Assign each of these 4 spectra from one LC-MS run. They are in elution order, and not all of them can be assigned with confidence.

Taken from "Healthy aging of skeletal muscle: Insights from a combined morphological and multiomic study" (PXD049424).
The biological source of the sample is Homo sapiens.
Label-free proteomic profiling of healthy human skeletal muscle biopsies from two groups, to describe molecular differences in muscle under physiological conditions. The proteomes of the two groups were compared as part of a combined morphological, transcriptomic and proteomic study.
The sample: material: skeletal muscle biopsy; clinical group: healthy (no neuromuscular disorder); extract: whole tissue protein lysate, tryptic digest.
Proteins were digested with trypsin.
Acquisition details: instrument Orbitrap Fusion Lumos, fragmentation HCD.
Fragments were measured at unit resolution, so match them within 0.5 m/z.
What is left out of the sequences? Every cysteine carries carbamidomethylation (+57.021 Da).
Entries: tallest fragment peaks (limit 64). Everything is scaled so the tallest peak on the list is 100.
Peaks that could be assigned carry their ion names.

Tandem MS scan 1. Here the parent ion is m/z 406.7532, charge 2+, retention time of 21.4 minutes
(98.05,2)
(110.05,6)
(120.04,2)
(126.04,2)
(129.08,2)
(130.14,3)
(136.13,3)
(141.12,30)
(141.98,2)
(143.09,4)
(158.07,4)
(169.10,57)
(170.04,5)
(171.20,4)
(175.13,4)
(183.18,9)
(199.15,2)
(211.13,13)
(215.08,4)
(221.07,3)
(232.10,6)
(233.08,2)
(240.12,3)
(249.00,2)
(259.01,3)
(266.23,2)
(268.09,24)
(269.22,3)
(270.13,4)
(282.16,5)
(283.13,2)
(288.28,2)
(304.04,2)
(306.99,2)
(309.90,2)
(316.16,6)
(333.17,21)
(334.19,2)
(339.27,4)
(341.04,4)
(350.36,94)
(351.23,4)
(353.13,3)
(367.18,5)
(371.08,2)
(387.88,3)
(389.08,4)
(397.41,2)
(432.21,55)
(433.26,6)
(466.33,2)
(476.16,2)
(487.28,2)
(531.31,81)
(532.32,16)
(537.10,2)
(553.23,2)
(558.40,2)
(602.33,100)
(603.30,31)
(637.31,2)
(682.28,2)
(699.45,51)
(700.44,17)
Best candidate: no peptide assigned

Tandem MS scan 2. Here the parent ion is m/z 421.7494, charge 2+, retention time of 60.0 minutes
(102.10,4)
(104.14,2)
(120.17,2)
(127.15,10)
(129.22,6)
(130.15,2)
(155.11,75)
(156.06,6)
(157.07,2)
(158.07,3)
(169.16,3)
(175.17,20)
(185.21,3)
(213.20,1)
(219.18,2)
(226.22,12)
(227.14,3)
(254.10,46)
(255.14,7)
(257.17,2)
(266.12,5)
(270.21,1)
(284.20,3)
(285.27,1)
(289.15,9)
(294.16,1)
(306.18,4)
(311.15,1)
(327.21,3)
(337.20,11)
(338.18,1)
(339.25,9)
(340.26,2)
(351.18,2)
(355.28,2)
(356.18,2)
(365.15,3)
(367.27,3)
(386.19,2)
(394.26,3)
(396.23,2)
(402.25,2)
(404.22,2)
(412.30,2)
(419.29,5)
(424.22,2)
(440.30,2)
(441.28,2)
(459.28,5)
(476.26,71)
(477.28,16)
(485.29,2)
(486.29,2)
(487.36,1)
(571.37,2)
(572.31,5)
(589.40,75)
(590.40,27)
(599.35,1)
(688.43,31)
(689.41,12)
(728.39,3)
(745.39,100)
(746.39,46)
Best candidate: unassigned

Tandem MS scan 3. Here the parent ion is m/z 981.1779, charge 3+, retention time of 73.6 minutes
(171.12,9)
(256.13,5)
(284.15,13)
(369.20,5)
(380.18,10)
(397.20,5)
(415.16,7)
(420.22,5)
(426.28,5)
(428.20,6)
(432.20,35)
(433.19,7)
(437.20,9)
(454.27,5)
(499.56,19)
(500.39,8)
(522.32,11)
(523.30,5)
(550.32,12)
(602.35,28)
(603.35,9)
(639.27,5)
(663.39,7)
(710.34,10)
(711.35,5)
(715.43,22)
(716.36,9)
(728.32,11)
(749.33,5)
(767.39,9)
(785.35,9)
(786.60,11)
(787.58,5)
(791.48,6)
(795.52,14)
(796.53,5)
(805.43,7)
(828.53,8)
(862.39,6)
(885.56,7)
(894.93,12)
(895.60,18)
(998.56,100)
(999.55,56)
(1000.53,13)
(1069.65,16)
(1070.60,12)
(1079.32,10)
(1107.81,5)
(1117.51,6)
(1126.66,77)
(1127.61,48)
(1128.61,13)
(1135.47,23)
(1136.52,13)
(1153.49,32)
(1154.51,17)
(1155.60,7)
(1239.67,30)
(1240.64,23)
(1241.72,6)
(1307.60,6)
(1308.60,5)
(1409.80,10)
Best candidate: unknown

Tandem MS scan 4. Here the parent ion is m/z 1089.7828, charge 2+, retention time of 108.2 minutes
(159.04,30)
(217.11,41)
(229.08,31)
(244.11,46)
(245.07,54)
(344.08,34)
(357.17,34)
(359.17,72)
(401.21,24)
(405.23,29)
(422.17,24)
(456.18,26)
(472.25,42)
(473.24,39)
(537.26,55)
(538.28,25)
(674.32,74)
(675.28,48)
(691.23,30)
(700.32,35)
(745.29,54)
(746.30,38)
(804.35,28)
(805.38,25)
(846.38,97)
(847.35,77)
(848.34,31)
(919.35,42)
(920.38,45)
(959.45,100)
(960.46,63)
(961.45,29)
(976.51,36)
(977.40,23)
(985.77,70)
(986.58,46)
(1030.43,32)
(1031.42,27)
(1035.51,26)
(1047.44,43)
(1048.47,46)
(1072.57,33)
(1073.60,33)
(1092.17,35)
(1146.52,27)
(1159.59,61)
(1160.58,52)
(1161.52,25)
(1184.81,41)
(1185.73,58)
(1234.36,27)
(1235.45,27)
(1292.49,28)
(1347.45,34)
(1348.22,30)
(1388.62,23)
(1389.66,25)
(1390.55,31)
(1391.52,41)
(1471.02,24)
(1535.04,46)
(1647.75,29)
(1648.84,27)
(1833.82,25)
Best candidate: not identified